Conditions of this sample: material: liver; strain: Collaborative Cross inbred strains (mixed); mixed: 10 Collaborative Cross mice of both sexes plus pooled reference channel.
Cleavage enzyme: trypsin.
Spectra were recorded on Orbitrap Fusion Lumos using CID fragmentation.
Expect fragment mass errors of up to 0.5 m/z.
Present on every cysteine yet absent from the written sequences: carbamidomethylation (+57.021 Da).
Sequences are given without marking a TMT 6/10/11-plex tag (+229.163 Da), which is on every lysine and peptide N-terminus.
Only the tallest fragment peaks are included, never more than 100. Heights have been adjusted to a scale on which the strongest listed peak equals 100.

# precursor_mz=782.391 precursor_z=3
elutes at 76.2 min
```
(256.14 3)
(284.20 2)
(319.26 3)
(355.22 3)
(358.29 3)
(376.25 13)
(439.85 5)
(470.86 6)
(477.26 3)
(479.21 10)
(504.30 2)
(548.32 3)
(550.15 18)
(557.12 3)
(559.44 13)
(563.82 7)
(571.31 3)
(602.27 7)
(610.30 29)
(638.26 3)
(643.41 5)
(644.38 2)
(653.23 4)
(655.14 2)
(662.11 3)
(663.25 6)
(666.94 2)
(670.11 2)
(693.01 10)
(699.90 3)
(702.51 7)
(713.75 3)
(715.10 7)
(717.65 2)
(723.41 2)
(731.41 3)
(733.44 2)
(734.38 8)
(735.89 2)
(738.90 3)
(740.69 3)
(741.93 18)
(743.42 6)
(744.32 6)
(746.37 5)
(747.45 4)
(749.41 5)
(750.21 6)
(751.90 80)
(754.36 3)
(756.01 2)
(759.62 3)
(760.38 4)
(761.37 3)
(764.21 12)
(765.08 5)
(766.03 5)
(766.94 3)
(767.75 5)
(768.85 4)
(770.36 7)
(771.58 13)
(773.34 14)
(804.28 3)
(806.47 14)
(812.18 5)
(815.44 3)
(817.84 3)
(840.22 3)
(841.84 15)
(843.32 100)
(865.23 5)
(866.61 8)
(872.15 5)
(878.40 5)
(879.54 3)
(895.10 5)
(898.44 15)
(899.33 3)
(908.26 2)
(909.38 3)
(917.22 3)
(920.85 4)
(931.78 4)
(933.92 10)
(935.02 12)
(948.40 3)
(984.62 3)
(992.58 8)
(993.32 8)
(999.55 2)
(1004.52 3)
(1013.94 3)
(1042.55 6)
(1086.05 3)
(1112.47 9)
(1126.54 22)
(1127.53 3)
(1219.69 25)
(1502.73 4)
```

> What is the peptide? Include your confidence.
GLSDLQPWPEQMAIACGSR
How sure: 99%
Lower-ranked matches: none

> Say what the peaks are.
b6 843.32
y13++ 751.90
y11++ 610.30
y11 1219.69
b8 1126.54
y5 550.15
b13++ 841.84
b14++ 898.44
b12++ 806.47
b15++ 933.92
y4 479.21
y9 993.32
y7 734.38
b4 602.27
y6 663.25
y8 865.23
y13 1502.73
b8 M+1 1127.53

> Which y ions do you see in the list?
y4, y5, y6, y7, y8, y9, y11 and y13.

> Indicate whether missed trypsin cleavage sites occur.
No site was missed.

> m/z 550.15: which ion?
m/z 550.15 = y5; the last 5 residues (ACGSR), charge 1+.